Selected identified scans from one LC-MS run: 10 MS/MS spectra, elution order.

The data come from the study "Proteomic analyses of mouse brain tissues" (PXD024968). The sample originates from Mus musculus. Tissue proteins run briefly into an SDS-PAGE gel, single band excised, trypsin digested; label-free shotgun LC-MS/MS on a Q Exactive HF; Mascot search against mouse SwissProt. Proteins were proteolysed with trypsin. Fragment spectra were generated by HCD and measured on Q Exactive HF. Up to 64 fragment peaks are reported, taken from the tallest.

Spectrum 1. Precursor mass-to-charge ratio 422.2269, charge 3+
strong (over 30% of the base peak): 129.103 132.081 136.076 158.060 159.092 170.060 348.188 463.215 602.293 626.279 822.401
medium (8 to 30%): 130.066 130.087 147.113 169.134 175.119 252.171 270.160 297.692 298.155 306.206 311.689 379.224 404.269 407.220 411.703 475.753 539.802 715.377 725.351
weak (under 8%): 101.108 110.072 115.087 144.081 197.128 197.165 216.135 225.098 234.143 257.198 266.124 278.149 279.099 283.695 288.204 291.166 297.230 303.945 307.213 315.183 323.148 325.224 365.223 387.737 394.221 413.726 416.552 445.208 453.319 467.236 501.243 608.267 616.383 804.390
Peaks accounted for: 147.113 = y(1), 234.143 = y(2), 291.166 = y(3), 348.188 = y(4), 463.215 = y(5), 626.279 = y(6), 725.351 = y(7), 822.401 = y(8), 411.703 = y(8)^2+, 475.753 = y(9)^2+, 539.802 = y(10)^2+, 315.183 = b(2), 129.103 = y(1)-H2O, 130.087 = y(1)-NH3, 216.135 = y(2)-H2O, 445.208 = y(5)-H2O, 608.267 = y(6)-H2O, 804.390 = y(8)-H2O, 467.236 = y(9)-NH3^2+, 298.155 = b(2)-NH3, 311.689 = b(5)-NH3^2+, 416.552 = p-NH3^3+, 169.134 = internal PV-CO, 197.128 = internal PV, 257.198 = internal KK, 279.099 = internal YD, 325.224 = internal KPV, 453.319 = internal KKPV, 101.108 = imm K, 136.076 = imm Y, 159.092 = imm W
Assignment: WKKPVYDGGSK [very strong]
Error: -1.8 ppm | Share of listed intensity explained: 60% | Measured neutral mass: 1263.659 Da

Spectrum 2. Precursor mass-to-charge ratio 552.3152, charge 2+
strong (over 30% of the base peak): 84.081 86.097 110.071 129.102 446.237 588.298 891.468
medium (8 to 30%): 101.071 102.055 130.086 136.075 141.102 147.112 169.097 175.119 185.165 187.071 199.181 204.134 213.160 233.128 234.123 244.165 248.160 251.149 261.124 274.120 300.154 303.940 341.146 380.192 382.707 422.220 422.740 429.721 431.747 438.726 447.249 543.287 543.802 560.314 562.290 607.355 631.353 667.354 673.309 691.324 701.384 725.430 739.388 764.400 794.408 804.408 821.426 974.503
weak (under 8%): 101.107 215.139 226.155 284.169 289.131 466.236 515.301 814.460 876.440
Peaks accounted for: 175.119 = y(1), 560.314 = y(5), 631.353 = y(6), 794.408 = y(7), 891.468 = y(8), 446.237 = y(8)^2+, 213.160 = b(2), 543.287 = y(5)-NH3, 185.165 = a(2), 543.802 = p-NH3^2+, 84.081 = imm K-NH3, 86.097 = imm L/I, 101.107 = imm K, 102.055 = imm E, 136.075 = imm Y
Assignment: IVPYAAEGKR [very strong]
Error: +2.1 ppm | Share of listed intensity explained: 36% | Measured neutral mass: 1102.616 Da

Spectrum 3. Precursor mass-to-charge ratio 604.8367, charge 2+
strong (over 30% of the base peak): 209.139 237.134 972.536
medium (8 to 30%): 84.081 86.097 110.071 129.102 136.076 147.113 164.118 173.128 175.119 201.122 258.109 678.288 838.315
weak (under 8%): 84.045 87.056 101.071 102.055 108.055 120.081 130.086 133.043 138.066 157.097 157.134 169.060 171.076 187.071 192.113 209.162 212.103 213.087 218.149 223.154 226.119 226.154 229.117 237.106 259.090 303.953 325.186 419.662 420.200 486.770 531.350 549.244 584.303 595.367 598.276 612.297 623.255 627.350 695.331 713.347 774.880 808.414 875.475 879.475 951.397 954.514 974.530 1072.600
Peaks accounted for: 147.113 = y(1), 531.350 = y(5), 875.475 = y(8), 972.536 = y(9), 486.770 = y(9)^2+, 237.134 = b(2), 129.102 = y(1)-H2O, 130.086 = y(1)-NH3, 209.139 = a(2), 612.297 = internal PSQEGL, 84.045 = imm E-H2O, 84.081 = imm K-NH3, 86.097 = imm L/I, 101.071 = imm Q, 102.055 = imm E, 110.071 = imm H
Assignment: HVPSQEGLTLK [strong]
Error: +2.3 ppm | Share of listed intensity explained: 60% | Measured neutral mass: 1207.659 Da
Likely also present: EGALC[+57.0215]EENMR [z=2] - 175.119 = y(1), 187.071 = b(2), 258.109 = b(3), 420.200 = y(3), 549.244 = y(4), 678.288 = y(5), 838.315 = y(6), 951.397 = y(7)

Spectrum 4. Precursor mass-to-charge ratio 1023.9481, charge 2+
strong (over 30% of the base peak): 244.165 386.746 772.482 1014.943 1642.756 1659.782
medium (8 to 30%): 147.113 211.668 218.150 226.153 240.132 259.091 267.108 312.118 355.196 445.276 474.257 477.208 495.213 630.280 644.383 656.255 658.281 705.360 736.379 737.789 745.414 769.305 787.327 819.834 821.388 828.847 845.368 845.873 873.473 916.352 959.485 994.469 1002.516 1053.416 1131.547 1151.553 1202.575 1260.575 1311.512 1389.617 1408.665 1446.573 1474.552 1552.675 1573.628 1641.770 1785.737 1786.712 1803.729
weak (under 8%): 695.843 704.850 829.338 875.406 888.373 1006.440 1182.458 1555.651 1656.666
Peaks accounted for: 147.113 = y(1), 244.165 = y(2), 474.257 = y(4), 736.379 = y(6), 994.469 = y(8), 1131.547 = y(9), 1260.575 = y(10), 1389.617 = y(11), 1552.675 = y(12), 845.368 = y(13)^2+, 495.213 = b(4), 658.281 = b(5), 787.327 = b(6), 916.352 = b(7), 1053.416 = b(8), 1182.458 = b(9), 1311.512 = b(10), 656.255 = b(10)^2+, 1474.552 = b(11), 737.789 = b(11)^2+, 1573.628 = b(12), 1803.729 = b(14), 226.153 = y(2)-H2O, 355.196 = y(3)-H2O, 477.208 = b(4)-H2O, 769.305 = b(6)-H2O, 1555.651 = b(12)-H2O, 1656.666 = b(13)-H2O, 828.847 = b(13)-H2O^2+, 1785.737 = b(14)-H2O, 888.373 = a(7), 1446.573 = a(11), 1014.943 = p-H2O^2+, 259.091 = internal EE, 267.108 = internal EH, 845.873 = y(13)^2+ isotope
Assignment: EVEHYEEHEEYVTEPK [very strong]
Error: -1.8 ppm | Share of listed intensity explained: 58% | Measured neutral mass: 2045.882 Da

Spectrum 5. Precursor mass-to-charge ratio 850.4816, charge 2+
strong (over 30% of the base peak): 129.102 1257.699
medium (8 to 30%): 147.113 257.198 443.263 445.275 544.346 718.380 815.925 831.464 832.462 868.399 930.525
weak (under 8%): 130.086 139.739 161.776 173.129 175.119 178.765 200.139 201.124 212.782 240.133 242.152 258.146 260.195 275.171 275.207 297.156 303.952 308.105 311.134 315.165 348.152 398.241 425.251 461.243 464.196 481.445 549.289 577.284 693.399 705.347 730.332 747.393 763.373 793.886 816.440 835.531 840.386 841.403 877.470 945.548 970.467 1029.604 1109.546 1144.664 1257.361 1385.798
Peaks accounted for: 175.119 = y(1), 718.380 = y(7), 831.464 = y(8), 930.525 = y(9), 1029.604 = y(10), 1257.699 = y(12), 1385.798 = y(13), 693.399 = y(13)^2+, 315.165 = b(3), 443.263 = b(4), 297.156 = b(3)-H2O, 425.251 = b(4)-H2O, 240.133 = internal LGS-H2O, 258.146 = internal LGS
Assignment: DAKKPMVVLGSSALQR [strong]
Error: +2.1 ppm | Share of listed intensity explained: 39% | Measured neutral mass: 1698.949 Da

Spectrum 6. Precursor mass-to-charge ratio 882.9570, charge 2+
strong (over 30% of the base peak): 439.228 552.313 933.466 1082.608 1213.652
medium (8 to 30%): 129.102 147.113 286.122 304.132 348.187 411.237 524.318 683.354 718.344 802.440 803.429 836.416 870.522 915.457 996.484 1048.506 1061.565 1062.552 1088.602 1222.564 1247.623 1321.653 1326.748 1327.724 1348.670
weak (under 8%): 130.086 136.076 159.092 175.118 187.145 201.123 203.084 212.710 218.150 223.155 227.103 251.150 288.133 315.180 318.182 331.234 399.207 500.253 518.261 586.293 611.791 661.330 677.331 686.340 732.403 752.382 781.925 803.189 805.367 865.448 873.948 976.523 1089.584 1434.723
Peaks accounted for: 147.113 = y(1), 348.187 = y(4), 836.416 = y(8), 933.466 = y(9), 1061.565 = y(10), 1247.623 = y(11), 1348.670 = y(12), 781.925 = y(14)^2+, 203.084 = b(2), 304.132 = b(3), 518.261 = b(5), 129.102 = y(1)-H2O, 130.086 = y(1)-NH3, 915.457 = y(9)-H2O, 286.122 = b(3)-H2O, 399.207 = b(4)-H2O, 500.253 = b(5)-H2O, 686.340 = b(6)-H2O, 873.948 = p-H2O^2+, 136.076 = imm Y, 159.092 = imm W
Assignment: AMTITWKPPLYDGGSK [very strong]
Error: +4.4 ppm | Share of listed intensity explained: 40% | Measured neutral mass: 1763.899 Da

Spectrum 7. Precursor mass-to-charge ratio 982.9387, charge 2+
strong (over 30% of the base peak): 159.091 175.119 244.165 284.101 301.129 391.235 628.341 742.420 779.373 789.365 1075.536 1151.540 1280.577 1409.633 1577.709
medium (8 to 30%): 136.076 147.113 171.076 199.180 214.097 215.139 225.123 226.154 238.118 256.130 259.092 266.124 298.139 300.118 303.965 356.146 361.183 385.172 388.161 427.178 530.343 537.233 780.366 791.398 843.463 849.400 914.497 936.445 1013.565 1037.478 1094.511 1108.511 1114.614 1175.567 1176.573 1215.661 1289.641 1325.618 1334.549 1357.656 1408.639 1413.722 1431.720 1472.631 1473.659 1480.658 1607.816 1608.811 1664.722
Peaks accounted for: 147.113 = y(1), 244.165 = y(2), 391.235 = y(3), 779.373 = y(6), 1094.511 = y(9), 1151.540 = y(10), 1280.577 = y(11), 1409.633 = y(12), 1480.658 = y(13), 1577.709 = y(14), 789.365 = y(14)^2+, 1664.722 = y(15), 301.129 = b(2), 388.161 = b(3), 226.154 = y(2)-H2O, 284.101 = b(2)-NH3, 238.118 = internal SPA-H2O, 256.130 = internal SPA, 259.092 = internal EE, 298.139 = internal PAE, 385.172 = internal SPAE, 427.178 = internal PAEE, 159.091 = imm W
Assignment: WNSPAEEGLSDC[+57.0215]EVFPK [very strong]
Error: +0.3 ppm | Share of listed intensity explained: 49% | Measured neutral mass: 1963.863 Da

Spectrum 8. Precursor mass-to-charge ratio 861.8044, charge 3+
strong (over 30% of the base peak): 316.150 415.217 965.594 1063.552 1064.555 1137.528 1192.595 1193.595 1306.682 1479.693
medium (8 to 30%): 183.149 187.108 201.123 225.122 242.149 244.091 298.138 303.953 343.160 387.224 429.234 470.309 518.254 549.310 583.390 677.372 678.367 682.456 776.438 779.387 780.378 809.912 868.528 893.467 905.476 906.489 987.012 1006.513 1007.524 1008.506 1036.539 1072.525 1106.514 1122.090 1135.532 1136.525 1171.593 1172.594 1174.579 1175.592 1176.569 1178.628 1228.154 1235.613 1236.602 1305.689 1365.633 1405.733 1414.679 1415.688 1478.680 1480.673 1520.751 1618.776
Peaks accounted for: 470.309 = y(4), 583.390 = y(5), 682.456 = y(6), 868.528 = y(7), 965.594 = y(8), 987.012 = y(17)^2+, 1036.539 = y(18)^2+, 1178.628 = y(21)^2+, 1228.154 = y(22)^2+, 809.912 = b(15)^2+
Assignment: KVNLGVGAYRTDESQPWVLPVVR [strong]
Error: -2.1 ppm | Share of listed intensity explained: 12% | Measured neutral mass: 2582.391 Da
Likely also present: VTDVIEGTEVQFQVR [z=2] - 201.123 = b(2), 316.150 = b(3), 415.217 = b(4), 549.310 = y(4), 677.372 = y(5), 776.438 = y(6), 905.476 = y(7), 1063.552 = y(9), 1192.595 = y(10)

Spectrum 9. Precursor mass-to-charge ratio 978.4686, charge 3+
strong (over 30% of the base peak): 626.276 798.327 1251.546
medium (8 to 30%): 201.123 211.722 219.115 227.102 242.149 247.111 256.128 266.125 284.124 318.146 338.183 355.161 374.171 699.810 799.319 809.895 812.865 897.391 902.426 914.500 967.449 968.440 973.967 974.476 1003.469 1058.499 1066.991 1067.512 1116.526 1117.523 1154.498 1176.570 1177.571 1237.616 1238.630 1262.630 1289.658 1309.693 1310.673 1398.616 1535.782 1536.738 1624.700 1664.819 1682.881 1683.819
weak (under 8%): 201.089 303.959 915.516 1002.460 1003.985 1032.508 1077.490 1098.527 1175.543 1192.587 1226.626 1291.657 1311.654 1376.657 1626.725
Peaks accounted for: 338.183 = y(2), 798.327 = y(6), 897.391 = y(7), 968.440 = y(8), 1154.498 = y(10), 1251.546 = y(11), 626.276 = y(11)^2+, 1398.616 = y(12), 699.810 = y(12)^2+, 1624.700 = y(14), 812.865 = y(14)^2+, 1238.630 = b(11), 1309.693 = b(12), 1535.782 = b(14), 1176.570 = b(22)^2+, 1291.657 = b(12)-H2O, 1664.819 = b(15)-H2O, 974.476 = b(18)-H2O^2+, 201.089 = internal EA, 201.123 = internal LS, 227.102 = internal PE, 256.128 = internal GPT, 284.124 = internal PGE, 355.161 = internal PGEA, 374.171 = internal PEF
Assignment: LKLSPEWGPTEAPEFPGEAVSEDEYR [strong]
Error: +2.5 ppm | Share of listed intensity explained: 54% | Measured neutral mass: 2932.384 Da

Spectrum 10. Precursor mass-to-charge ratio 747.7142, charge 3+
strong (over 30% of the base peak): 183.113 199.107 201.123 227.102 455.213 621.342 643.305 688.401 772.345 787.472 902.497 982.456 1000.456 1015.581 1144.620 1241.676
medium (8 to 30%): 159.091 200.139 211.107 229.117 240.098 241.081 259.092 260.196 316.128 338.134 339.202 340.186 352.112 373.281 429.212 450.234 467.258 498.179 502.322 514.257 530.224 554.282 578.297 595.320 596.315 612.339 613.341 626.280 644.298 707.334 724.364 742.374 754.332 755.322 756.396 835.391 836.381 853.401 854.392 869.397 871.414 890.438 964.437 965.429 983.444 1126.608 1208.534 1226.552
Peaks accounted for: 260.196 = y(2), 373.281 = y(3), 502.322 = y(4), 688.401 = y(5), 787.472 = y(6), 902.497 = y(7), 1015.581 = y(8), 1144.620 = y(9), 1241.676 = y(10), 621.342 = y(10)^2+, 229.117 = b(2), 742.374 = b(6), 871.414 = b(7), 1000.456 = b(8), 1226.552 = b(10), 1126.608 = y(9)-H2O, 612.339 = y(10)-H2O^2+, 211.107 = b(2)-H2O, 339.202 = b(3)-H2O, 340.186 = b(3)-NH3, 467.258 = b(4)-H2O, 595.320 = b(5)-H2O, 724.364 = b(6)-H2O, 853.401 = b(7)-H2O, 854.392 = b(7)-NH3, 982.456 = b(8)-H2O, 1208.534 = b(10)-H2O, 201.123 = a(2), 199.107 = internal EP-CO, 227.102 = internal EP, 241.081 = internal EE-H2O, 259.092 = internal EE, 316.128 = internal WE, 429.212 = internal WEL, 455.213 = internal PEID, 530.224 = internal DVWE, 554.282 = internal PEIDV, 159.091 = imm W
Assignment: EVKQQEEEPEIDVWELLK [very strong]
Error: -0.2 ppm | Share of listed intensity explained: 76% | Measured neutral mass: 2240.121 Da